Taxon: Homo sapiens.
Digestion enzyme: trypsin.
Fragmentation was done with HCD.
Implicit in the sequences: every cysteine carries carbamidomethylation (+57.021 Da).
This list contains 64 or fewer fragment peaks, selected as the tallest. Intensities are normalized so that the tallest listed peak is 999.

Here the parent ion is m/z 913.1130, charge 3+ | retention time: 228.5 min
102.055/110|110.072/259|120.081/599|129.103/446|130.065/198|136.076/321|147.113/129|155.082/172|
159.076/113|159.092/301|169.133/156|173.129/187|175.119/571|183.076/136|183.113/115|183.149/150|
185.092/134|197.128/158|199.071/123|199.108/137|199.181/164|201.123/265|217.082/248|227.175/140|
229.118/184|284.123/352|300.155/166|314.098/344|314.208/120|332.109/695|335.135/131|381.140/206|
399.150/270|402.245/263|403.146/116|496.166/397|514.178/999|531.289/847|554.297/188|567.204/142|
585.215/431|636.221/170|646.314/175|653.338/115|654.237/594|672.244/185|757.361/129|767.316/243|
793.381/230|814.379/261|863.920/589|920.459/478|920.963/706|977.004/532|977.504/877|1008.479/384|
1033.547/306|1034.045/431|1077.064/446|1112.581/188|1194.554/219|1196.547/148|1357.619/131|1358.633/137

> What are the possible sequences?
1. (pyro)-QATDDASLLIVNRYWSQFDENIR, 99%

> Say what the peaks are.
175.119: y1
402.245: y3
531.289: y4
646.314: y5
793.381: y6
1008.479: y8
1194.554: y9
1357.619: y10
757.361: y11²⁺
814.379: y12²⁺
863.920: y13²⁺
920.459: y14²⁺
977.004: y15²⁺
1033.547: y16²⁺
1077.064: y17²⁺
1112.581: y18²⁺
183.076: b2
284.123: b3
399.150: b4
514.178: b5
585.215: b6
672.244: b7
381.140: b4-H2O
496.166: b5-H2O
567.204: b6-H2O
654.237: b7-H2O
767.316: b8-H2O
155.082: a2
159.076: internal-AS
173.129: internal-SL-CO
183.113: internal-SL-H2O
199.071: internal-TD-H2O
199.181: internal-LL-CO
201.123: internal-SL
217.082: internal-TD
227.175: internal-LL
314.098: internal-TDD-H2O
314.208: internal-SLL
332.109: internal-TDD
403.146: internal-ATDD
102.055: imm. E
120.081: imm. F
136.076: imm. Y
159.092: imm. W
920.963: y14²⁺ 13C
977.504: y15²⁺ 13C
1034.045: y16²⁺ 13C
1358.633: y10 13C

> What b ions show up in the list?
b2, b3, b4, b5, b6 and b7.

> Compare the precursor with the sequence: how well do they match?
The mass error is +1.0 ppm, as the calculated m/z is 913.1121.

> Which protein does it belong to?
E3 ubiquitin-protein ligase BRE1A (RNF20, Q5VTR2), residues 83 to 105.